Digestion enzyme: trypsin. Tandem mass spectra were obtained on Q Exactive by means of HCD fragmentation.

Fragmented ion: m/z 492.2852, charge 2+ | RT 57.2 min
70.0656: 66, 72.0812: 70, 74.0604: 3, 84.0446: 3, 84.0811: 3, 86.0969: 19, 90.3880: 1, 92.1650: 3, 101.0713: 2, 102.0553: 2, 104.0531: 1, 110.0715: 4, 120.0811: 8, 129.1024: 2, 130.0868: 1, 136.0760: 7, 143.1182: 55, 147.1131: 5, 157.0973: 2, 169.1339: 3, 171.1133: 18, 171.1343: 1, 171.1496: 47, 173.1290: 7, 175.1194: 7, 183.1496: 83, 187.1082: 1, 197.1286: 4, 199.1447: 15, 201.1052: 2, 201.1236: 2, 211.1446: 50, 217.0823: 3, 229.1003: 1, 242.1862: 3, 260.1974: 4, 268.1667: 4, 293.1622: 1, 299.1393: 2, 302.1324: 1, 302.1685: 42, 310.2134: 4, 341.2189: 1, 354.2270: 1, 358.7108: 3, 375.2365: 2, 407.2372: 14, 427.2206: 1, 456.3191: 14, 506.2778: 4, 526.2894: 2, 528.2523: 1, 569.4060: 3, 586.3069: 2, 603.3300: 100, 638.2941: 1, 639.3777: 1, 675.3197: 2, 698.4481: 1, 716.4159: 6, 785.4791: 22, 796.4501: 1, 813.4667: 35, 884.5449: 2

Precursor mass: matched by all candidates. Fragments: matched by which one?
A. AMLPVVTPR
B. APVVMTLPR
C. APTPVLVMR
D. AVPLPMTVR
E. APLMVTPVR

D (AVPLPMTVR). Matching the b and y ions to the spectrum gives 1 for A, 4 for B, 1 for C, 11 for D and 1 for E.

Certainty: 90%
Assigned peaks:
* 175.1194 = y1
* 375.2365 = y3
* 506.2778 = y4
* 603.3300 = y5
* 302.1685 = y5 2+
* 716.4159 = y6
* 358.7108 = y6 2+
* 813.4667 = y7
* 407.2372 = y7 2+
* 171.1133 = b2
* 268.1667 = b3
* 586.3069 = y5-NH3
* 293.1622 = y5-H2O 2+
* 143.1182 = a2
* 169.1339 = int VP-CO
* 173.1290 = int TV-CO
* 183.1496 = int PL-CO
* 197.1286 = int VP
* 201.1052 = int PM-CO
* 201.1236 = int TV
* 211.1446 = int PL
* 229.1003 = int PM
* 310.2134 = int VPL
* 70.0656 = imm. P
* 72.0812 = imm. V
* 74.0604 = imm. T
* 86.0969 = imm. L/I
* 104.0531 = imm. M